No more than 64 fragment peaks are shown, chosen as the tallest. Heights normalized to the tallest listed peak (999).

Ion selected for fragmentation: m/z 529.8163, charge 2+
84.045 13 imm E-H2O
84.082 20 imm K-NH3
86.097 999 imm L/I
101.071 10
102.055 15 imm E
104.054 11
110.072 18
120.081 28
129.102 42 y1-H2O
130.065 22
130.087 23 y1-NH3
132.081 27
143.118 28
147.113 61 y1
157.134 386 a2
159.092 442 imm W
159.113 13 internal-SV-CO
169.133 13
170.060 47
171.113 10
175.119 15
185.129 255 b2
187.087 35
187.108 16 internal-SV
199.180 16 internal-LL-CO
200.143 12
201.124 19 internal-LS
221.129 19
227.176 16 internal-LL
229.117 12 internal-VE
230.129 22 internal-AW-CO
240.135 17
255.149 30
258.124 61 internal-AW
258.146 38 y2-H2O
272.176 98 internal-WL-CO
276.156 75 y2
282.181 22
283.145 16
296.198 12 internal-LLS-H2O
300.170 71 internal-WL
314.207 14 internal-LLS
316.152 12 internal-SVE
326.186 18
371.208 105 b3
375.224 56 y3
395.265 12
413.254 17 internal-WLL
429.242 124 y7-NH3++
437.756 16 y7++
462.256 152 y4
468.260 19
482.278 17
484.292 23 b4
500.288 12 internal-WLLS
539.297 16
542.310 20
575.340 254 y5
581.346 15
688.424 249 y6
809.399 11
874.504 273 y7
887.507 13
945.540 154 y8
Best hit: IAWLLSVEK 0.99
Chemical formula: C51H83N11O13
Theoretical neutral mass: 1057.6172 Da
Explained intensity: 89%
Measured neutral mass: 1057.618 Da
Residues whose order the peaks leave open: none

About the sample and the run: This one is from Photorhabdus laumondii. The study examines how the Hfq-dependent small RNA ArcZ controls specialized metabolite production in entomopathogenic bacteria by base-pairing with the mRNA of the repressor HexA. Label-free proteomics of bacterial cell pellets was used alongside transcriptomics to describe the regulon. Enzyme used for proteolysis: trypsin. Analysis was carried out on Q Exactive.